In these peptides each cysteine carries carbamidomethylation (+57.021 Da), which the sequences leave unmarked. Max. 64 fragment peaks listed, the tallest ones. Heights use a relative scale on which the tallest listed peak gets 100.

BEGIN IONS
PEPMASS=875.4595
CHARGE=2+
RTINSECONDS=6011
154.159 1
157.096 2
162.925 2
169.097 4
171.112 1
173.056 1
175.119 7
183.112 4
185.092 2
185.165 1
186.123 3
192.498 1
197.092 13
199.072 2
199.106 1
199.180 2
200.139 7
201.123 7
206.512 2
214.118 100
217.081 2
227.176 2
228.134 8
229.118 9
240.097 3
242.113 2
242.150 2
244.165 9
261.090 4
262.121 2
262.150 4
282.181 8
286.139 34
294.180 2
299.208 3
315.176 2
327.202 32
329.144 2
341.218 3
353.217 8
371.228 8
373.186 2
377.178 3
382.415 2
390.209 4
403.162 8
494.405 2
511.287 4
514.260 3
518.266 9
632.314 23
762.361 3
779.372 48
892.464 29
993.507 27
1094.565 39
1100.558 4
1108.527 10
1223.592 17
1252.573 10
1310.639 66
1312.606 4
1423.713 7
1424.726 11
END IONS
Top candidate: VNILSETTLFNQQSR
Confidence: firm
Other candidates: none
Modifications: none; Calculated monoisotopic mass: 1748.9057 Da; Precursor mass error: -0.7 ppm; Intensity explained: 75%; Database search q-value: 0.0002; Observed mass: 1748.904 Da
Assignments: [(175.119, "y1"), (262.150, "y2"), (390.209, "y3"), (518.266, "y4"), (632.314, "y5"), (779.372, "y6"), (892.464, "y7"), (993.507, "y8"), (1094.565, "y9"), (1223.592, "y10"), (1310.639, "y11"), (1423.713, "y12"), (214.118, "b2"), (327.202, "b3"), (373.186, "y3-NH3"), (762.361, "y6-NH3"), (197.092, "b2-NH3"), (186.123, "a2"), (299.208, "a3"), (183.112, "int. LS-H2O"), (199.072, "int. SE-H2O"), (199.180, "int. IL-CO"), (200.139, "int. NI-CO"), (201.123, "int. LS"), (217.081, "int. SE"), (227.176, "int. IL"), (228.134, "int. NI"), (341.218, "int. NIL"), (1424.726, "y12 M+1")]

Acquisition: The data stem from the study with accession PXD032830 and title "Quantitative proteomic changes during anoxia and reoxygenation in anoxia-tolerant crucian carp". The digesting enzyme was trypsin. MS instrument: Q Exactive.